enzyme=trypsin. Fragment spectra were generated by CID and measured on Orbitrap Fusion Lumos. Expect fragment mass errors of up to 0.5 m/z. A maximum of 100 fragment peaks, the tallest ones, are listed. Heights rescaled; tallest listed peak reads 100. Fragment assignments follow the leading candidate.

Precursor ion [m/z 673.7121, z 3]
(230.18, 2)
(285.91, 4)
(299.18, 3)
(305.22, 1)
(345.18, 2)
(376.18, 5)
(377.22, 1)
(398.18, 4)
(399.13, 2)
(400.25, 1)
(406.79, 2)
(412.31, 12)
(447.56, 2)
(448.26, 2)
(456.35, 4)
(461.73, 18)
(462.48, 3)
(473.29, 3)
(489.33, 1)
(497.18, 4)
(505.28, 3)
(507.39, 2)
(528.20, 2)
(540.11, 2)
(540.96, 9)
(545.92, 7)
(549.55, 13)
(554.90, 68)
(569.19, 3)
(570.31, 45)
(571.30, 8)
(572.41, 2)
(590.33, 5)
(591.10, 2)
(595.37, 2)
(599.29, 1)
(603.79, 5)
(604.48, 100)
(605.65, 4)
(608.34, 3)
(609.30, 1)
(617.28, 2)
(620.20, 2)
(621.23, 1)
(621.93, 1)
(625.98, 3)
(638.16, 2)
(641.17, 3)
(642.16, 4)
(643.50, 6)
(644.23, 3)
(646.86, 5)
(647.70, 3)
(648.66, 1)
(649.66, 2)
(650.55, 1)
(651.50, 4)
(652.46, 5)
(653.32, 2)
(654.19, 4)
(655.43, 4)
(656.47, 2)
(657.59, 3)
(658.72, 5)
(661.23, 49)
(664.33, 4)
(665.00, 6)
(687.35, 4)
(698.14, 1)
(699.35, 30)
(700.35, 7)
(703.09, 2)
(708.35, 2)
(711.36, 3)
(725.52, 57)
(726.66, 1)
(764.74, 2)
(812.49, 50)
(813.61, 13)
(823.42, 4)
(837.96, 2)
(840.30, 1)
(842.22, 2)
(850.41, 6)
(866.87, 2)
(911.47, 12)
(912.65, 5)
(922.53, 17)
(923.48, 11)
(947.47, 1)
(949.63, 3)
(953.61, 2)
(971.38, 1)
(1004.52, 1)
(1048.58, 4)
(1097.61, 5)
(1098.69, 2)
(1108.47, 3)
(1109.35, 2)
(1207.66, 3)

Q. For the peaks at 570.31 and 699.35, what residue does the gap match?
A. The gap amounts to 129.04; the matching residue is glutamate (E) at residue mass 129.04.

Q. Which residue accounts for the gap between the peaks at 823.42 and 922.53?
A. That is a gap of 99.11, so it matches valine (V) (residue mass 99.07).

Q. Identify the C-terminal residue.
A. Arginine, R.

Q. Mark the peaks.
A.
y(4): 473.29
y(5): 570.31
y(6): 699.35
y(7): 812.49
y(8): 911.47
y(9): 1097.61
y(9)(2+): 549.55
b(5): 823.42
b(5)(2+): 412.31
b(6): 922.53
b(6)(2+): 461.73
b(7)(2+): 554.90
b(8): 1207.66
b(8)(2+): 604.48
b(9)(2+): 661.23
b(10)(2+): 725.52
y(5) M+1: 571.30
y(6) M+1: 700.35
y(7) M+1: 813.61
y(8) M+1: 912.65
b(6) M+1: 923.48
y(9) M+1: 1098.69

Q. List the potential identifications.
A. (tmt)-HLEVDVWVIEPQGLR
Match probability: 0.99
Not ruled out: none found

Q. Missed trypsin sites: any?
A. Missed sites: 0.

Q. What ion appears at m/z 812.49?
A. That peak, m/z 812.49, is y(7): the last 7 residues (IEPQGLR), charge 1+.

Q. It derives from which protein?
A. Inter-alpha-trypsin inhibitor heavy chain H2 (ITIH2, P19823), residues 208 to 222.

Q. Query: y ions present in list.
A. y4, y5, y6, y7, y8 and y9.